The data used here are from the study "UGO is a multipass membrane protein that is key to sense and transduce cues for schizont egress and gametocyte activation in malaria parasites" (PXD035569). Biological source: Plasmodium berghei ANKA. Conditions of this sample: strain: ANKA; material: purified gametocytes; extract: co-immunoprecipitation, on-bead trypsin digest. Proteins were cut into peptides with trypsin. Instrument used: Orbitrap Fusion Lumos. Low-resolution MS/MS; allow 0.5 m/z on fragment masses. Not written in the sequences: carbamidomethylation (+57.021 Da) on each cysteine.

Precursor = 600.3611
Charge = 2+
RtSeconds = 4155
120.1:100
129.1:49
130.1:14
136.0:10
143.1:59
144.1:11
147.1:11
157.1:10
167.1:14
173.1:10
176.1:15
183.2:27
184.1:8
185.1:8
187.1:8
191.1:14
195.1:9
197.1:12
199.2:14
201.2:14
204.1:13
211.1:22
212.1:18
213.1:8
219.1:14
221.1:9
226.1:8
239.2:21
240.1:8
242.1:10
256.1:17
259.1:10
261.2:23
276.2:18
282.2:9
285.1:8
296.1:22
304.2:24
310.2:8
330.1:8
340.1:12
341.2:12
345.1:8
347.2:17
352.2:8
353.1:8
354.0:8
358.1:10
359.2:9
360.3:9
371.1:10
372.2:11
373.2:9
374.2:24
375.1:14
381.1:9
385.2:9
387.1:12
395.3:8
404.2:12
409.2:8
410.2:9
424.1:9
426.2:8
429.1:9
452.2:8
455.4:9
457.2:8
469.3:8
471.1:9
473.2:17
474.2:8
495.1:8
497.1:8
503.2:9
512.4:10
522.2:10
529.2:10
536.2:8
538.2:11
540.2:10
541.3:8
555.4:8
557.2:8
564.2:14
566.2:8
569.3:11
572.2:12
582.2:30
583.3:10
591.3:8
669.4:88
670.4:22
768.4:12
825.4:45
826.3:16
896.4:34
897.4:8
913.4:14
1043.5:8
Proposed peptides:
#1 GVFAGVPVVIGGK - confident, 99%
Calculated mass: 1198.7074 Da; Intensity explained: 39%; Backbone bonds with an ion: 10 of 12; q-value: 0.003; From protein: L-lactate dehydrogenase (PBANKA_1340400, A0A509AR16); Precursor neutral mass: 1198.708 Da
Fragment annotation:
- y1, 147.1
- y2, 204.1
- y3, 261.2
- y4, 374.2
- y5, 473.2
- y7, 669.4
- y8, 768.4
- y9, 825.4
- y10, 896.4
- y11, 1043.5
- y11(2+), 522.2
- b2, 157.1
- b3, 304.2
- b4, 375.1
- y2-NH3, 187.1
- y6-NH3, 555.4
- a3, 276.2
- a4, 347.2
- a2 or y1-H2O, 129.1
- parent-H2O(2+), 591.3
- immonium F, 120.1
- y7 M+1, 670.4
- y10 M+1, 897.4